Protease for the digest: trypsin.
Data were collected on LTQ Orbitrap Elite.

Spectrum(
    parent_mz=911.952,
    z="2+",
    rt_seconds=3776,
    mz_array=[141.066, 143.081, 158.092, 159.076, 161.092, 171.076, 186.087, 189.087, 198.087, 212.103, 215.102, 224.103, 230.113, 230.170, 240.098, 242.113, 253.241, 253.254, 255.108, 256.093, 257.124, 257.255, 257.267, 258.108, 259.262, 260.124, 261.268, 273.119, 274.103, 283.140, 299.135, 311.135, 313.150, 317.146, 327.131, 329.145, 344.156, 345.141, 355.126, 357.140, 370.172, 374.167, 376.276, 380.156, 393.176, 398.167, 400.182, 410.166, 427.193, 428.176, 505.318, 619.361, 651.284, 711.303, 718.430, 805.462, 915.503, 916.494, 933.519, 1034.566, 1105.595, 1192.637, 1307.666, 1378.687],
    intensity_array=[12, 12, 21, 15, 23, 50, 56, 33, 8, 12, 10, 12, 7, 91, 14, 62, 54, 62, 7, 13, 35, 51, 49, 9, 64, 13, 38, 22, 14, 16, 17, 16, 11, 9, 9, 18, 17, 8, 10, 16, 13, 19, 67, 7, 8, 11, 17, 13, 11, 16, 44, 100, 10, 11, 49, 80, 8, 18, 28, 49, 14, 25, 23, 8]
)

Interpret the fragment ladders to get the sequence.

The precursor at m/z 911.952, charge 2+, has a neutral mass of 1821.889 Da.

y ions in order from the C-terminus, measured from water plus a proton (19.018):
y1 376.276: +357.258 = K(+229.16)
y2 505.318: +129.042 = E
y3 619.361: +114.043 = N
y4 718.430: +99.069 = V
y5 805.462: +87.032 = S
y6 933.519: +128.057 = Q
y7 1034.566: +101.047 = T
y8 1105.595: +71.029 = A
y9 1192.637: +87.042 = S
y10 1307.666: +115.029 = D
Last y ion to whole peptide (MH+): 515.23 = a gap (residues unknown)

For the b series, read from the N-terminus and start from a proton (1.007):
b2 189.087: +188.080 = possibly G + M, or S + T (order not shown)
b3 260.124: +71.037 = A
b4 374.167: +114.043 = N

Across the two ladders, b 374.167 to the complement of y 1307.666: 142.07 = a gap consistent with A + A

From these steps alone: [188.080 Da]AN[142.07 Da]DSATQSVNEK(+229.16).

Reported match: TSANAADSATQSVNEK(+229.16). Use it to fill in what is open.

TS weighs 188.080, for the gap of 188.080.
AA weighs 142.074, for the gap of 142.07.
Calculated mass 1821.891 Da; observed 1821.889 Da.

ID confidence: 0.99
Fragment assignments: [(141.066, "int SA-18"), (143.081, "int AA"), (158.092, "int AN-28"), (159.076, "int SA"), (161.092, "a2"), (171.076, "b2-18"), (186.087, "int AN"), (189.087, "b2"), (212.103, "int TQ-18"), (230.113, "int TQ"), (230.170, "tag ion"), (242.113, "b3-18"), (255.108, "int SAN-18"), (256.093, "int ADS-18"), (257.124, "int ANA"), (258.108, "int AAD"), (260.124, "b3"), (273.119, "int SAN"), (274.103, "int ADS"), (299.135, "int TQS-18"), (317.146, "int TQS"), (344.156, "int SANA"), (345.141, "int AADS"), (357.140, "b4-17"), (374.167, "b4"), (376.276, "y1"), (427.193, "b5-18"), (428.176, "b5-17"), (505.318, "y2"), (619.361, "y3"), (718.430, "y4"), (805.462, "y5"), (915.503, "y6-18"), (916.494, "y6-17"), (933.519, "y6"), (1034.566, "y7"), (1105.595, "y8"), (1192.637, "y9"), (1307.666, "y10")]